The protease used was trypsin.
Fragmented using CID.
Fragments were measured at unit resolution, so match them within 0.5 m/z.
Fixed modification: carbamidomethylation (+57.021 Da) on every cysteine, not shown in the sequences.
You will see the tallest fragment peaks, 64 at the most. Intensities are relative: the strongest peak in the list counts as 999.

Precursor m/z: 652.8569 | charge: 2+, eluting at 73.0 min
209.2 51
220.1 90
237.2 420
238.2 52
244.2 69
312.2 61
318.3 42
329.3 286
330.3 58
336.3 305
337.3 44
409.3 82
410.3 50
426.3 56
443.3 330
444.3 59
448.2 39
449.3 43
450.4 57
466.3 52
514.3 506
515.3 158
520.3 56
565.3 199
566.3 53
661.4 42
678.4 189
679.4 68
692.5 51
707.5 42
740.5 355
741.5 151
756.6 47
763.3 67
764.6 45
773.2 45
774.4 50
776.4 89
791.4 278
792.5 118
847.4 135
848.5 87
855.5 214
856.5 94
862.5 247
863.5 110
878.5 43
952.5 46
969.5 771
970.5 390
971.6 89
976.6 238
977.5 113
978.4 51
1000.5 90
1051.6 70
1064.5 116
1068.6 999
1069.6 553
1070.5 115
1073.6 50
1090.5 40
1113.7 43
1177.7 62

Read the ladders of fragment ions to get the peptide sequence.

Converting the precursor at m/z 652.8569 (2+) to neutral mass gives 1303.699 Da.

Reading the y ions from the C-terminus, with water plus a proton (19.018) as the start:
y(n) 329.3: +310.3 = a gap that may be F + Y, or M(+15.99) + Y (this step gives no order)
y(n) 443.3: +114.0 = N
y(n) 514.3: +71.0 = A
y(n) 740.5: +226.2 = a gap that may be E + P, or L/I + L/I (this step gives no order)
y(n) 855.5: +115.0 = D
y(n) 969.5: +114.0 = N
y(n) 1068.6: +99.1 = V
How far from the last y ion to MH+? 236.1 = a gap that may be H + V (this step gives no order)

b ladder as read from the N-terminus, with a proton (1.007) as the base:
b2 237.2: +236.2 = a gap that may be H + V (this step gives no order)
b3 336.3: +99.1 = V
b4 450.4: +114.1 = N
b5 565.3: +114.9 = D
b6 678.4: +113.1 = L/I
b7 791.4: +113.0 = L/I
b8 862.5: +71.1 = A
b9 976.6: +114.1 = N
b10 1073.6: +97.0 = P
Gap from the last b ion to MH+ - H2O: 213.1 = a gap that may be G + R, or N + V (this step gives no order)

That gives [gap 236.2]VNDLLANP[gap 213.1]; these steps do not settle the rest. L is written for L/I.

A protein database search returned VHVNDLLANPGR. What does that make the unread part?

236.2 = VH (calculated 236.127)
213.1 = GR (calculated 213.123)
Total: 1303.700 Da calculated, 1303.699 Da from the precursor.

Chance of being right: 99%
Identified fragments: 329.3 (y3+) | 443.3 (y4+) | 514.3 (y5+) | 740.5 (y7+) | 855.5 (y8+) | 969.5 (y9+) | 1068.6 (y10+) | 237.2 (b2+) | 336.3 (b3+) | 450.4 (b4+) | 565.3 (b5+) | 678.4 (b6+) | 791.4 (b7+) | 862.5 (b8+) | 976.6 (b9+) | 1073.6 (b10+) | 312.2 (y3-NH3+) | 426.3 (y4-NH3+) | 952.5 (y9-NH3+) | 1051.6 (y10-NH3+) | 220.1 (b2-NH3+) | 318.3 (b3-H2O+) | 661.4 (b6-NH3+) | 774.4 (b7-NH3+) | 1113.7 (b11-NH3+) | 209.2 (a2+) | 444.3 (y4+ isotope) | 515.3 (y5+ isotope) | 566.3 (b5+ isotope) | 679.4 (b6+ isotope) | 741.5 (y7+ isotope) | 792.5 (b7+ isotope) | 856.5 (y8+ isotope) | 863.5 (b8+ isotope) | 970.5 (y9+ isotope) | 977.5 (b9+ isotope) | 1069.6 (y10+ isotope)